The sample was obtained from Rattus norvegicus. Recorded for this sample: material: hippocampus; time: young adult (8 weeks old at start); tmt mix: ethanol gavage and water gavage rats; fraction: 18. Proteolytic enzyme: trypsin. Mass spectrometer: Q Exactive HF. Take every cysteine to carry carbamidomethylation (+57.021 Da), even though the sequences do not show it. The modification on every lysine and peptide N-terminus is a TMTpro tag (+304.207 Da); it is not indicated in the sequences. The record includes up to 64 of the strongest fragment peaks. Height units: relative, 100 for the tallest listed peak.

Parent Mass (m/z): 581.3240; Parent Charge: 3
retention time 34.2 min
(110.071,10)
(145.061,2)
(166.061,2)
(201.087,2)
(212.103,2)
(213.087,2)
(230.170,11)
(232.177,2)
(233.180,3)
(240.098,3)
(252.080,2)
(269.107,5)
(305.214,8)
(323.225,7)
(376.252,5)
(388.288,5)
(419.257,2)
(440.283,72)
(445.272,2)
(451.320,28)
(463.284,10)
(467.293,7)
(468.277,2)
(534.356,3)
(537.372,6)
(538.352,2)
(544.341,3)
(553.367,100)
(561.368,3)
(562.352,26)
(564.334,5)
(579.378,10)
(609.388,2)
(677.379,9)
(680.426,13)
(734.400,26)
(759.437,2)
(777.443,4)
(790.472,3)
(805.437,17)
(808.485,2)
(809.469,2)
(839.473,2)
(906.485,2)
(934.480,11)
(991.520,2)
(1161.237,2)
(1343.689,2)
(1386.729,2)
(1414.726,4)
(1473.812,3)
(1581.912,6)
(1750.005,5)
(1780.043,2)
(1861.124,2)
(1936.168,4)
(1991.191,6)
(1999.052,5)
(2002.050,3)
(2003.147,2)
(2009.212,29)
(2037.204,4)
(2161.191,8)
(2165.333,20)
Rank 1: ASVN[+0.9840]GAEQTQK, probability 99%
PTMs: deamidation on N4
Formula: C61[13C]14H126N16[15N]4O26
Monoisotopic mass: 1740.9503 Da
Organism: Rattus norvegicus
Observed mass: 1740.950 Da
Order taken from the database: none
Fragment matches: 305.214 = cleaved tag; 376.252 = b1+; 445.272 = b2-H2O+; 451.320 = y1+; 463.284 = b2+; 534.356 = a3+; 544.341 = b3-H2O+; 561.368 = y2-H2O+; 562.352 = b3+; 579.378 = y2+; 677.379 = b4+; 680.426 = y3+; 734.400 = b5+; 777.443 = a6+; 790.472 = y4-H2O+; 805.437 = b6+; 808.485 = y4+; 906.485 = a7+; 934.480 = b7+